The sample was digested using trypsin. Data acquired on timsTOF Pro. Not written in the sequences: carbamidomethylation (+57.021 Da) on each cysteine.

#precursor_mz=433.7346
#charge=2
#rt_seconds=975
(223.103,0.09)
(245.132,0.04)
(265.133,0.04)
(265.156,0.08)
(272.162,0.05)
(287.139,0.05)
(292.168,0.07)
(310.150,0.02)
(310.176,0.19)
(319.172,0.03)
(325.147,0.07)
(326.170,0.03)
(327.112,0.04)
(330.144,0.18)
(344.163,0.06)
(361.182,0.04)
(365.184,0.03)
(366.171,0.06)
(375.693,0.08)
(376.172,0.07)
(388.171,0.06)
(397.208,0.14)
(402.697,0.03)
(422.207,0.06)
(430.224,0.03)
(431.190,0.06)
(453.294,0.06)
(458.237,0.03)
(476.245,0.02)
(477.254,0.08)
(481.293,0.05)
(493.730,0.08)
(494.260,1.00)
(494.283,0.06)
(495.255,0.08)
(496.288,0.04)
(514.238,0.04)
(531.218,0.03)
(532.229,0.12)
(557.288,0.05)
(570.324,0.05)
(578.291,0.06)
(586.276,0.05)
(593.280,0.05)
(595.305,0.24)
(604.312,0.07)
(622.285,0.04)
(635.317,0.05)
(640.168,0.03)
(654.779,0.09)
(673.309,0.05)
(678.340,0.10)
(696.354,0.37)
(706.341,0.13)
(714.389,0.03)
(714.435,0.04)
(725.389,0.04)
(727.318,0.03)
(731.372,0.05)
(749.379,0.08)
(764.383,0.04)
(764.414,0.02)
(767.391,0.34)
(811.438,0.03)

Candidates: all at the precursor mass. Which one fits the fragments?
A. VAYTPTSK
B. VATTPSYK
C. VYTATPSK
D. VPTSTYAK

Choice B, VATTPSYK. Matching b and y ions: 2 for A, 8 for B, 1 for C and 1 for D.

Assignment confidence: 99%
Ion assignments: 310.176 y2 +YK, 397.208 y3 +S, 494.260 y4 +P, 595.305 y5 +T, 696.354 y6 +T, 767.391 y7 +A, 272.162 b3 +VAT, 557.288 b6 +TPS, 476.245 y4-H2O, 678.340 y6-H2O, 749.379 y7-H2O